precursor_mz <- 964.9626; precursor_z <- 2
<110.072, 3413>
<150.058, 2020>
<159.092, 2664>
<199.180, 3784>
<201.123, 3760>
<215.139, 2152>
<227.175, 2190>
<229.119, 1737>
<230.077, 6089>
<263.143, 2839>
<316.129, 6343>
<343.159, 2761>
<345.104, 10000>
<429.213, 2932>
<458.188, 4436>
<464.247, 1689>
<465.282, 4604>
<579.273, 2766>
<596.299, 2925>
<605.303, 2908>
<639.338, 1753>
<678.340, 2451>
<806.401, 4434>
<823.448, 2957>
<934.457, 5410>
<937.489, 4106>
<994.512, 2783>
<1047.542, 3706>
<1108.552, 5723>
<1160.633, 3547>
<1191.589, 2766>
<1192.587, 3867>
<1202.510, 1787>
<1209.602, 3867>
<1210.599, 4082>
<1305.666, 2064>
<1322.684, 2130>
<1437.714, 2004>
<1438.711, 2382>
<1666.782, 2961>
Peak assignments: no ion series assigned
Proposed peptide: no confident match
Neutral mass: 1927.911 Da

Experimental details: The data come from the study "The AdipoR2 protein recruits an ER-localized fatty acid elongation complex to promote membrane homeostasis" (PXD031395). The study's record names Caenorhabditis elegans and Homo sapiens. The sample: strain: HEK293; material: cells; genotype: HA::AdipoR2 stable expression; extract: anti-HA immunoprecipitate; method: Q Exactive HF, HCD. Protein cleavage by trypsin. The peptide ions were fragmented by HCD.